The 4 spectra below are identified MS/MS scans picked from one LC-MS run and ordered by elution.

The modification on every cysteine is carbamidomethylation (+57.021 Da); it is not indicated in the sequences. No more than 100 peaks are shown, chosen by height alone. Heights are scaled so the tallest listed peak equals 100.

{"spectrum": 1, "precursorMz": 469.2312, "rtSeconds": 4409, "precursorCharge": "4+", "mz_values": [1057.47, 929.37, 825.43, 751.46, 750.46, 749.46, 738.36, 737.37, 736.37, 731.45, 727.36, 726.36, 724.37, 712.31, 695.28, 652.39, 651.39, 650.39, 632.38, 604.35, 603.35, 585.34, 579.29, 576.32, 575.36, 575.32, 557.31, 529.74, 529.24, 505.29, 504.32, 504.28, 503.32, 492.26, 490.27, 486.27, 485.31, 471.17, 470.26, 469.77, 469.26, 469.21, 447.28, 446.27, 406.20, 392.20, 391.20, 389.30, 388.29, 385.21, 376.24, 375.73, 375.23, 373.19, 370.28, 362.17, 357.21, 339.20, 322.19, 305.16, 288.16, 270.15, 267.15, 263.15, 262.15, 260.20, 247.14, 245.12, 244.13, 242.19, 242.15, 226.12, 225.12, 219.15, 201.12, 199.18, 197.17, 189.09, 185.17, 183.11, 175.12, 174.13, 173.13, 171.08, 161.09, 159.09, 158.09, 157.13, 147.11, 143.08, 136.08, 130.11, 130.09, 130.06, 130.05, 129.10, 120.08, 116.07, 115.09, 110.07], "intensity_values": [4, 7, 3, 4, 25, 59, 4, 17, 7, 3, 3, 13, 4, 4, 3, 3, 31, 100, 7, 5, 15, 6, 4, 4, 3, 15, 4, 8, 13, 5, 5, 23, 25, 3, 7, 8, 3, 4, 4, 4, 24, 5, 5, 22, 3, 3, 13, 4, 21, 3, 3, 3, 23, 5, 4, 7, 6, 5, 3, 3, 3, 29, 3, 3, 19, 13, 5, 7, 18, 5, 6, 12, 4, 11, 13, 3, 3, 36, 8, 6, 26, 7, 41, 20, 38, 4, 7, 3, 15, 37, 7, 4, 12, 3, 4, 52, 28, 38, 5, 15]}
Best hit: KSELEHSMDLEEALSR
P(correct): 99%
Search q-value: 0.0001
Protein: Ciliary rootlet coiled-coil protein 2 (Crocc2, F6XLV1)
Residues: 140-155
Species: Mus musculus
What each peak is:
* 175.12 = y1
* 262.15 = y2
* 375.23 = y3
* 446.27 = y4
* 575.32 = y5
* 724.37 = b6
* 406.20 = b7^2
* 1057.47 = b9
* 529.24 = b9^2
* 158.09 = y1-NH3
* 245.12 = y2-NH3
* 557.31 = y5-H2O
* 110.07 = H immonium
* 263.15 = y2 isotope
* 376.24 = y3 isotope
* 447.28 = y4 isotope
* 529.74 = b9^2 isotope
* 576.32 = y5 isotope

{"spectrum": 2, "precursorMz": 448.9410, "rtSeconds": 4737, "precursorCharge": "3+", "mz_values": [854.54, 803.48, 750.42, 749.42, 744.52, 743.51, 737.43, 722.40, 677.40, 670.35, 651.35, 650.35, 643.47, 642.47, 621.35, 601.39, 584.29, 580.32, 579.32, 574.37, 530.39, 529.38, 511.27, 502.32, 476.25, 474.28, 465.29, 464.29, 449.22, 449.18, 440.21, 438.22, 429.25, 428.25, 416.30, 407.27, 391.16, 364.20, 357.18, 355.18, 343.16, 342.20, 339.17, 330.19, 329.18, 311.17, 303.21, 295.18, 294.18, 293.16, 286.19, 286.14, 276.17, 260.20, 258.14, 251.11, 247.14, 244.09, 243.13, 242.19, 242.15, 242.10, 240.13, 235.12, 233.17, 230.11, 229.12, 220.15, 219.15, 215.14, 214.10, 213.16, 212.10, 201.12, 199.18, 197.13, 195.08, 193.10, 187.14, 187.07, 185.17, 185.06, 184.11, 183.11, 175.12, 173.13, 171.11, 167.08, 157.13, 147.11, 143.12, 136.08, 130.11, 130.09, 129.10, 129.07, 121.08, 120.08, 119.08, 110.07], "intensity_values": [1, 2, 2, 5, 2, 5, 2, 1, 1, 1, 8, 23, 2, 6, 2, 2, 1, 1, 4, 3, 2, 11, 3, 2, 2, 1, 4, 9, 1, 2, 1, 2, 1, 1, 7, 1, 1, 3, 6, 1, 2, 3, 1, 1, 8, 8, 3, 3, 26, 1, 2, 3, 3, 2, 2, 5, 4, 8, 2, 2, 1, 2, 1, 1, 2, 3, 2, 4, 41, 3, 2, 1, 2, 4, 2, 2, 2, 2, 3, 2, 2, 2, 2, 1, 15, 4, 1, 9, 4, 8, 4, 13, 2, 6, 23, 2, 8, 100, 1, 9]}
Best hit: QMLTQTLLLKR
P(correct): 90%
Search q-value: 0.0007
Protein: WD repeat-containing protein 19 (Wdr19, Q3UGF1)
Residues: 651-661
Species: Mus musculus
What each peak is:
* 175.12 = y1
* 303.21 = y2
* 416.30 = y3
* 529.38 = y4
* 642.47 = y5
* 743.51 = y6
* 286.19 = y2-NH3
* 854.54 = y7-NH3
* 242.10 = b2-H2O
* 355.18 = b3-H2O
* 584.29 = b5-H2O
* 530.39 = y4 isotope
* 643.47 = y5 isotope
* 744.52 = y6 isotope
Probably co-isolated: FVADGIFK [z=2] - y1 147.11, b2 247.14, y2 294.18, y3 407.27, y4 464.29, y5 579.32, y6 650.35, y7 749.42

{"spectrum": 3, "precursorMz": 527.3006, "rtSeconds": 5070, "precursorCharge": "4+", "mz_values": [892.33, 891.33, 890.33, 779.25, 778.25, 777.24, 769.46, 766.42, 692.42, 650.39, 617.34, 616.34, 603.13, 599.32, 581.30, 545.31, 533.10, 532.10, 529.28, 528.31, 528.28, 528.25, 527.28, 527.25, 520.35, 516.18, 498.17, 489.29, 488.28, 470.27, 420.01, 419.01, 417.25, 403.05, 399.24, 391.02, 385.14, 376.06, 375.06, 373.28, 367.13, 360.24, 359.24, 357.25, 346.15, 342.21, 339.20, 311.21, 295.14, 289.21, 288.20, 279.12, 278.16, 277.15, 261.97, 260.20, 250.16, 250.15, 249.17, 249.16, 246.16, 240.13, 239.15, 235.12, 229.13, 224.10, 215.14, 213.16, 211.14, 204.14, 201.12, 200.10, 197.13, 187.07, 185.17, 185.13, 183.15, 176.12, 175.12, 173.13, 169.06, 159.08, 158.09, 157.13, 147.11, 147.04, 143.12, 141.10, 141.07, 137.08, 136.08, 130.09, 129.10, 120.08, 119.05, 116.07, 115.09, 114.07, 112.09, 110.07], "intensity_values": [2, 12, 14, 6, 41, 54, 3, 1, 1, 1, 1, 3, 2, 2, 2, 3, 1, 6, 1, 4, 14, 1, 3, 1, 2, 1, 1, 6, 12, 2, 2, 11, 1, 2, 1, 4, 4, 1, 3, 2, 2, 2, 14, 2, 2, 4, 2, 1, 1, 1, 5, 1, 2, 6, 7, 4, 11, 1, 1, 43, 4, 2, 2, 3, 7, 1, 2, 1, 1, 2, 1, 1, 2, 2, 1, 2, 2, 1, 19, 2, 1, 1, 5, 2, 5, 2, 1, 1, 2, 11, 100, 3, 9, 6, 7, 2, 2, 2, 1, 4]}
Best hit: [Gln->pyro-Glu]-QKVQELQDKLSPLAQELR
P(correct): 90%
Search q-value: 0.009
Protein: Apolipoprotein A-I (APOA1, P15497)
Residues: 155-172
Species: Bos taurus
What each peak is:
* 175.12 = y1
* 288.20 = y2
* 417.25 = y3
* 545.31 = y4
* 616.34 = y5
* 240.13 = b2
* 339.20 = b3
* 158.09 = y1-NH3
* 399.24 = y3-H2O
* 599.32 = y5-NH3
* 311.21 = a3
* 112.09 = R-NH3 immonium
* 176.12 = y1 isotope
* 289.21 = y2 isotope
* 617.34 = y5 isotope

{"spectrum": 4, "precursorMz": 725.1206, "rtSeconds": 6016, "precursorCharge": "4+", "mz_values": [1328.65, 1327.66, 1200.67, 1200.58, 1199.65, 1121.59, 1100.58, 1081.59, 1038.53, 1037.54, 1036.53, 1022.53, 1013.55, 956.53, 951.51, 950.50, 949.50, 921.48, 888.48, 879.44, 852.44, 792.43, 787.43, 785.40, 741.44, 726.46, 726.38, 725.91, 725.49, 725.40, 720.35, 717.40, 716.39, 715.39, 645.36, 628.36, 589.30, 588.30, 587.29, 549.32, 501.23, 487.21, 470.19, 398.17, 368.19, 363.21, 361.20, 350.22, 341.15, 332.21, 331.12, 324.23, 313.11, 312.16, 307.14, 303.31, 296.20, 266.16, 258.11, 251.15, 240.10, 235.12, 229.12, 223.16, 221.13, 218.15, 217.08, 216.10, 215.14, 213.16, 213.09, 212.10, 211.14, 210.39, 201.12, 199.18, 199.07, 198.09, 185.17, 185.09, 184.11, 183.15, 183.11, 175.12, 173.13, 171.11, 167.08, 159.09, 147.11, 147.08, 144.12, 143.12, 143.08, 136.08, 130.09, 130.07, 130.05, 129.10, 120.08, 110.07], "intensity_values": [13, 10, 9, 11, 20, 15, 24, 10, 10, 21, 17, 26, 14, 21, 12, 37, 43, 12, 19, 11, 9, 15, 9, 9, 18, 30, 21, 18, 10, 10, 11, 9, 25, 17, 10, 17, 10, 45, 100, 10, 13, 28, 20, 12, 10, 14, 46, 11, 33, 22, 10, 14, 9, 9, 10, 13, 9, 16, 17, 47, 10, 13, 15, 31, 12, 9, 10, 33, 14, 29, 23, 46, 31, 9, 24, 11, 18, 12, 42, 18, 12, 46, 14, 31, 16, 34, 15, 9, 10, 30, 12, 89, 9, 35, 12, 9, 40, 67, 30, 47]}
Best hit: AVNTDPILSETTSLQQYSPHKPEWR
P(correct): 90%
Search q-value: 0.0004
Protein: Uncharacterized protein C11orf16 homolog (D7h11orf16, Q9JJR6)
Residues: 362-386
Species: Mus musculus
What each peak is:
* 175.12 = y1
* 361.20 = y2
* 587.29 = y4
* 715.39 = y5
* 852.44 = y6
* 949.50 = y7
* 1036.53 = y8
* 1327.66 = y10
* 171.11 = b2
* 501.23 = b5
* 368.19 = b4-H2O
* 143.12 = a2
* 313.11 = internal NTD-H2O
* 324.23 = internal PIL
* 331.12 = internal NTD
* 363.21 = internal PHK
* 110.07 = H immonium
* 136.08 = Y immonium
* 159.09 = W immonium
* 144.12 = a2 isotope
* 588.30 = y4 isotope
* 589.30 = y4 2nd isotope
* 950.50 = y7 isotope
* 951.51 = y7 2nd isotope
* 1037.54 = y8 isotope
* 1038.53 = y8 2nd isotope
* 1328.65 = y10 isotope

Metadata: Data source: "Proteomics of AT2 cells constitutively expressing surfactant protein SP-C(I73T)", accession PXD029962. Sample source (organism): Mus musculus. Recorded for this sample: strain: C57BL/6J; material: isolated lung alveolar type 2 cells; genotype: wild type (WT/CreERT). Proteins were cut into peptides with trypsin. Instrument used: Q Exactive HF. Fragmentation used: HCD.